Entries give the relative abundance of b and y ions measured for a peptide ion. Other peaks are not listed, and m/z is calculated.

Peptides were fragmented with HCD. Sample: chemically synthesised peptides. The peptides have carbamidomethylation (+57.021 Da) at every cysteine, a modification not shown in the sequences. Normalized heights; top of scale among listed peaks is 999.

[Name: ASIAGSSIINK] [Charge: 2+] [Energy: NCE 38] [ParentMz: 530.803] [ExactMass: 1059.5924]
# m/z	INTENSITY	annotation
147.113	230	y1
159.076	254	b2
261.156	885	y2
272.160	235	b3
343.198	65	b4
374.240	597	y3
487.324	81	y4
574.356	118	y5
661.388	150	y6
718.409	726	y7
789.446	999	y8
902.531	82	y9

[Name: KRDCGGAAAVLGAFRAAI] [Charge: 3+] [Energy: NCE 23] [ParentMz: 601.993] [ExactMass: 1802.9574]
# m/z	INTENSITY	annotation
132.102	40	y1
203.139	19	y2
274.176	10	y3
353.206	8	y7 2+
373.174	31	b7 2+
400.230	6	b3
408.693	136	b8 2+
409.748	132	y8 2+
430.277	30	y4
444.211	445	b9 2+
459.282	23	y9 2+
493.745	999	b10 2+
550.287	856	b11 2+
577.346	111	y5
578.798	127	b12 2+
614.317	98	b13 2+
648.383	141	y6
687.851	18	b14 2+
705.404	928	y7
745.341	25	b7
765.902	28	b15 2+
801.420	36	b16 2+
816.378	36	b8
818.488	437	y8
836.939	80	b17 2+
887.415	85	b9
917.557	79	y9
986.484	104	b10
988.594	25	y10
1059.631	7	y11

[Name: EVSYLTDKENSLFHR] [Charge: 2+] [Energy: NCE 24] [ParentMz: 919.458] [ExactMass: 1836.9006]
# m/z	INTENSITY	annotation
175.119	321	y1
312.178	252	y2
659.362	203	y5
680.354	306	y11 2+
761.886	234	y12 2+
773.405	320	y6
805.402	999	y13 2+
808.372	196	b7
902.448	420	y7
1030.543	404	y8
1065.510	177	b9
1145.570	222	y9
1246.617	519	y10
1663.796	221	b14

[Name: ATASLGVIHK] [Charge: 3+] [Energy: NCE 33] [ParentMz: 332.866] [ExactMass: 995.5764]
# m/z	INTENSITY	annotation
142.589	11	y2 2+
147.113	217	y1
173.092	434	b2
284.172	999	y2
331.161	17	b4
333.719	32	y6 2+
377.235	20	y7 2+
397.256	280	y3
496.324	90	y4
553.346	764	y5
666.430	175	y6
753.462	193	y7

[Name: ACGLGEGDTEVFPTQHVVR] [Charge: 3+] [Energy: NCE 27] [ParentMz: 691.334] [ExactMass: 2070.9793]
# m/z	INTENSITY	annotation
175.119	51	y1
232.075	361	b2
274.187	40	y2
289.096	418	b3
373.256	38	y3
402.181	89	b4
418.741	237	y7 2+
459.202	20	b5
492.275	163	y8 2+
510.315	94	y4
541.809	31	y9 2+
588.245	50	b6
606.330	17	y10 2+
638.373	37	y5
656.854	73	y11 2+
714.367	20	y12 2+
739.421	61	y6
742.878	234	y13 2+
760.293	31	b8
807.400	114	y14 2+
835.910	711	y15 2+
836.474	999	y7
861.341	13	b9
892.452	136	y16 2+
920.963	754	y17 2+
983.542	434	y8
990.383	91	b10
1000.978	8	y18 2+
1082.611	131	y9
1089.452	62	b11
1211.653	51	y10
1236.520	12	b12
1312.701	36	y11
1484.749	16	y13

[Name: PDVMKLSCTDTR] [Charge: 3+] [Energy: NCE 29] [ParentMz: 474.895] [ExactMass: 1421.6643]
# m/z	INTENSITY	annotation
175.119	262	y1
213.087	459	b2
276.167	999	y2
286.149	53	b5 2+
312.155	211	b3
342.691	84	b6 2+
386.207	69	b7 2+
391.194	68	y3
490.745	208	y8 2+
492.241	154	y4
556.265	378	y9 2+
571.291	217	b5
574.260	287	b10 2+
605.800	402	y10 2+
663.313	976	y11 2+
739.304	372	y6
852.388	303	y7
980.483	80	y8

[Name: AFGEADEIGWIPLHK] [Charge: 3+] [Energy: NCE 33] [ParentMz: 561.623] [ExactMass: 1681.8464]
# m/z	INTENSITY	annotation
147.113	146	y1
219.113	209	b2
276.134	48	b3
284.172	265	y2
405.177	52	b4
494.309	999	y4
607.393	215	y5
639.846	56	y11 2+
732.878	105	y13 2+
793.472	140	y6
850.493	481	y7
963.577	102	y8
1092.620	59	y9

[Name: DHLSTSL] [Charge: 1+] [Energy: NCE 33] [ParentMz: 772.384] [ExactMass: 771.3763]
# m/z	INTENSITY	annotation
132.102	2	y1
219.134	21	y2
253.093	999	b2
320.182	30	y3
366.177	645	b3
407.214	10	y4
453.209	146	b4
520.298	13	y5
554.257	31	b5
641.289	24	b6
657.357	20	y6

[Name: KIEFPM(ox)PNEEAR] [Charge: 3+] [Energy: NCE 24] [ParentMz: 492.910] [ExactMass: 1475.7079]
# m/z	INTENSITY	annotation
175.119	13	y1
242.186	12	b2
246.156	55	y2
308.179	414	b5 2+
358.172	366	y6 2+
371.229	77	b3
375.199	63	y3
381.696	159	b6 2+
431.690	17	y7 2+
480.216	147	y8 2+
487.244	59	b8 2+
504.241	150	y4
518.297	630	b4
551.766	17	b9 2+
553.750	86	y9 2+
615.350	58	b5
618.272	85	y10 2+
618.284	85	y5
715.337	999	y6
762.385	210	b6
862.372	19	y7
959.425	5	y8

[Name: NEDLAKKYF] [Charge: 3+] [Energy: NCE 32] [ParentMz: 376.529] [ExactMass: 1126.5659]
# m/z	INTENSITY	annotation
166.086	999	y1
244.093	66	b2
293.173	76	y4 2+
328.692	666	y5 2+
329.150	175	y2
385.234	486	y6 2+
442.747	336	y7 2+
457.245	404	y3
585.340	275	y4
656.377	375	y5

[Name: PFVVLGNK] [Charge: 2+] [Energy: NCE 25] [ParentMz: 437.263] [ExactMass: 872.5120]
# m/z	INTENSITY	annotation
147.113	59	y1
245.128	647	b2
261.156	44	y2
318.177	160	y3
344.197	292	b3
388.737	15	y7 2+
431.261	254	y4
443.265	129	b4
530.330	447	y5
556.349	50	b5
613.371	20	b6
629.398	999	y6
727.414	7	b7
776.466	549	y7